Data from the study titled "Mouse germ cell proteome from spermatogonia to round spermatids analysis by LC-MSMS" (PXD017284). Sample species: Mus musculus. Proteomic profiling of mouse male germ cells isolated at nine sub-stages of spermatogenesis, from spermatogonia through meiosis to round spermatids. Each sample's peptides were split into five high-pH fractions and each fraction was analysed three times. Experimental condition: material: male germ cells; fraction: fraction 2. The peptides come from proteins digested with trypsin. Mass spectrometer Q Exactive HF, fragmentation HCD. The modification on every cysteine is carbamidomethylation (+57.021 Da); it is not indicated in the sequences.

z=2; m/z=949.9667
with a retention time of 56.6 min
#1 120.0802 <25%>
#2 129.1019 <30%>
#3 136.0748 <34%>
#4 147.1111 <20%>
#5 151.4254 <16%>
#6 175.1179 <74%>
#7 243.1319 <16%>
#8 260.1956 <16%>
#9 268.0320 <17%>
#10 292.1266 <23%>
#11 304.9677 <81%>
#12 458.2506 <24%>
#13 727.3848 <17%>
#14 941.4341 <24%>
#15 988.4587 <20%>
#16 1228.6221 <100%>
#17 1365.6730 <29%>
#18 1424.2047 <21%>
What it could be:
#1 QYLEHGLETTPTAPWR	0.90
Modifications: none
Molecular formula: C86H127N23O26
Calculated mass: 1897.9323 Da
Error: -7.1 ppm
Intensity explained: 54%
Bond coverage: 6 of 15
Protein match: Serine/threonine-protein kinase SMG1 (Smg1, Q8BKX6)
Location: 1803-1818
Organism: Mus musculus
Assignments:
175.1179: y1 +R
458.2506: y3 +PW
727.3848: y6 +PTA
1228.6221: y11
1365.6730: y12 +H
292.1266: b2 +QY
243.1319: internal LE
136.0748: imm. Y